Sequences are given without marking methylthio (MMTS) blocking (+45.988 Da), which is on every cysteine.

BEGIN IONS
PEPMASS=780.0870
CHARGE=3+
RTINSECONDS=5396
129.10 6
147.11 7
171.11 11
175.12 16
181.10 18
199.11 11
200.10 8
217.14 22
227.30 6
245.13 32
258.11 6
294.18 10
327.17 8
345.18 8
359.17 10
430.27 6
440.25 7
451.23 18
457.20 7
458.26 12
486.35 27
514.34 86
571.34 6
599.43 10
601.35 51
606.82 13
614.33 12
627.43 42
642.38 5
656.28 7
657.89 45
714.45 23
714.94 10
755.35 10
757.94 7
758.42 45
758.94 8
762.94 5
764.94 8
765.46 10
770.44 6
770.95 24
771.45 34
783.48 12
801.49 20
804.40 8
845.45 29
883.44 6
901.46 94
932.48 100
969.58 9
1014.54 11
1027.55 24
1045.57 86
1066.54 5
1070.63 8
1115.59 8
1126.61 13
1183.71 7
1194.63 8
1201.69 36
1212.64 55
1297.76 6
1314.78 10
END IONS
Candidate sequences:
  IGSSLIAQAADVPTLPW[Trp->Kynurenin]SGSHVK [90%]
Mods: oxidation to kynurenine on W17
Elemental formula: C104H168N28O33
Calculated monoisotopic mass: 2337.2329 Da
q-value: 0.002
Measured neutral mass: 2337.239 Da
Assignments: y18-NH3++ 932.48; y8 901.46; y11 1212.64; b11 1027.55; y8++ 451.23; y11++ 606.82; b12 1126.61; b5 458.26; y6 614.33; b2 171.11; y9 1014.54; y11-H2O 1194.63; y7 804.40; y10 1115.59; b4 345.18; b4-H2O 327.17; PW[Trp->Kynurenin]SGSH internal 656.28; b5-H2O 440.25; y1 147.11; a5 430.27; b6 571.34; AAD internal 258.11; b8 770.44; y1-H2O 129.10; y8-H2O 883.44; b7 642.38

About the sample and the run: Species of origin: Arabidopsis thaliana. The sample: strain: Col-0; material: seedlings, 7-day-old; extract: streptavidin pull-down of biotinylated proteins, on-bead trypsin digest. Digestion of the proteins employed trypsin. The instrument was Orbitrap Exploris 480, and the fragmentation method was HCD.